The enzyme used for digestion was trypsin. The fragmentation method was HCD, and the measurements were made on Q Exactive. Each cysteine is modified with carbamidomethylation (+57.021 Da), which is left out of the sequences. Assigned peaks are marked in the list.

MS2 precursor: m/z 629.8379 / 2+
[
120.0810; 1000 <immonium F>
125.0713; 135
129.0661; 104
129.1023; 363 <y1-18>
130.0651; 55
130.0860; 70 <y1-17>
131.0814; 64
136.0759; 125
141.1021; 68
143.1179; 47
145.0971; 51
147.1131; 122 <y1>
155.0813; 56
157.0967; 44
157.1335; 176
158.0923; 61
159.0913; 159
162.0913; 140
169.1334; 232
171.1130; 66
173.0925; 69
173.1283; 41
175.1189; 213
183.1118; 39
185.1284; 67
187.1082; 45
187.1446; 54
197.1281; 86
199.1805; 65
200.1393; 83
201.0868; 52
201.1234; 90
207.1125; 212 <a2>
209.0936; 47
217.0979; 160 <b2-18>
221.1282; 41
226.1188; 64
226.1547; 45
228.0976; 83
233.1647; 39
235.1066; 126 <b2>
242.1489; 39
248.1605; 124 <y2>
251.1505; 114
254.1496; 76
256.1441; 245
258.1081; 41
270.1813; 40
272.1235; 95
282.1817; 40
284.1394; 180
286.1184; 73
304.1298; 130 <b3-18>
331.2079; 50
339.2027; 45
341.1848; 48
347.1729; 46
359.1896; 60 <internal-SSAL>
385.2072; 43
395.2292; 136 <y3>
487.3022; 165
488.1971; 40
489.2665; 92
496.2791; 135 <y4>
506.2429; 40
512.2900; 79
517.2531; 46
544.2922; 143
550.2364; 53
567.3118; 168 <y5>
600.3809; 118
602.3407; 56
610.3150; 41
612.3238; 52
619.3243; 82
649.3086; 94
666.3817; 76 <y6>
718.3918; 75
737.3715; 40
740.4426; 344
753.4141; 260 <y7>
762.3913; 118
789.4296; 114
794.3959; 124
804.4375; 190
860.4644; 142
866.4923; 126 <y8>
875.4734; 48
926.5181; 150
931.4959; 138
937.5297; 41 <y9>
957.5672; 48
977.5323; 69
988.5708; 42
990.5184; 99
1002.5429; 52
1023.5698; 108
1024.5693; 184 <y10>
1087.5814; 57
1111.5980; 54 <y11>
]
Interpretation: FSSALSVATFTK, 99%
Mods: none | Theoretical neutral mass: 1257.6605 Da | Precursor mass error: +0.6 ppm | Explained intensity: 34% | Precursor neutral mass: 1257.661 Da | Order not fixed by the main ion series: none